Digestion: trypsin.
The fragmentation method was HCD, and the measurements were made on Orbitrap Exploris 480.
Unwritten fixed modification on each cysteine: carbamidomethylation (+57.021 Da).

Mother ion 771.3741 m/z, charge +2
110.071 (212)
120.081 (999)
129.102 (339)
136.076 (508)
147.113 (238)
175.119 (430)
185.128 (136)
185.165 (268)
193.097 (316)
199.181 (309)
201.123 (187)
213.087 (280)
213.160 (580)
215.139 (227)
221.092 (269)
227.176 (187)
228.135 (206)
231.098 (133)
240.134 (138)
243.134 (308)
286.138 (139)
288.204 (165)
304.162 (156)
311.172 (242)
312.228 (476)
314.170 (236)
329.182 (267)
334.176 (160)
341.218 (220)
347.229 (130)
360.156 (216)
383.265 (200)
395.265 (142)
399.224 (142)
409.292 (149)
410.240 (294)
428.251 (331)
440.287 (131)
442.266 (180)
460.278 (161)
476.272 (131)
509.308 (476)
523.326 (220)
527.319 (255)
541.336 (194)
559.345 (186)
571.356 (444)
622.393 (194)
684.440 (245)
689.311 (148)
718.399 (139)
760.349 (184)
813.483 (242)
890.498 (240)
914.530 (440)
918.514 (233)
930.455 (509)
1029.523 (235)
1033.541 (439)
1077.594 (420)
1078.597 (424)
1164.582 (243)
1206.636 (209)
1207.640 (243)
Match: ETFMDSLEIESIK (confidence 0.99)
Modified residues: none
Chemical formula: C67H108N14O25S
Share of listed intensity explained: 21%
Bond coverage: 8 of 12
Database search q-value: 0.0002
Precursor neutral mass: 1540.734 Da
Termini: one end was not made by the enzyme
Peaks accounted for:
120.081 immonium F
129.102 y1-H2O
147.113 y1
213.087 b2-H2O
231.098 b2
347.229 y3
360.156 b3-H2O
476.272 y4
718.399 y6
918.514 y8
1033.541 y9
1164.582 y10